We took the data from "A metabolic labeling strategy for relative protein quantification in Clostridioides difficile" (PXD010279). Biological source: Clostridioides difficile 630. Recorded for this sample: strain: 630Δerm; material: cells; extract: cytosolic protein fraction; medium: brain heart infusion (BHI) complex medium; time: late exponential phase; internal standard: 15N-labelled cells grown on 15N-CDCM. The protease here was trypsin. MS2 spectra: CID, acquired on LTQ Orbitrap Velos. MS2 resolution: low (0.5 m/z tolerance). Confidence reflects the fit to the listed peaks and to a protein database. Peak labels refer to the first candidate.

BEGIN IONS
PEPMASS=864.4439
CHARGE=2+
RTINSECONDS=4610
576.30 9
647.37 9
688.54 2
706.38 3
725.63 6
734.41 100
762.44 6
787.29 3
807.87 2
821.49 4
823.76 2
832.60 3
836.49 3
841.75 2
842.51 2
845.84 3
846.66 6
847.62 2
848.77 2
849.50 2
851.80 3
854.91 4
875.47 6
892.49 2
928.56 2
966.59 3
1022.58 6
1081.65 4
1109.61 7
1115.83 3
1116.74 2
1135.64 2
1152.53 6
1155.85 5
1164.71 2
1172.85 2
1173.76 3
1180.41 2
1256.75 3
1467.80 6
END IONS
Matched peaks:
- 576.30: y5
- 647.37: y6 +A
- 762.44: y7 +D
- 875.47: y8 +L
- 1022.58: y9 +F
- 1109.61: y10 +S
- 1256.75: y11 +F
- 1467.80: y13 +PN
- 734.41: y13^2
- 807.87: y14^2 +F
- 706.38: b6
- 966.59: b8 +FL
- 1081.65: b9 +D
- 1152.53: b10 +A
- 688.54: b6-H2O
- 836.49: b7-NH3
- 1135.64: b10-NH3
Proposed peptide: LFPNFSFLDAPFNAK
Match probability: 0.99
Modifications: none
Elemental formula: C85H118N18O21
Calculated monoisotopic mass: 1726.8719 Da
Mass error: +0.8 ppm
Share of listed intensity explained: 73%
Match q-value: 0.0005
Protein: Anaerobic ribonucleoside triphosphate reductase (nrdD, Q18CJ6)
Precursor neutral mass: 1726.873 Da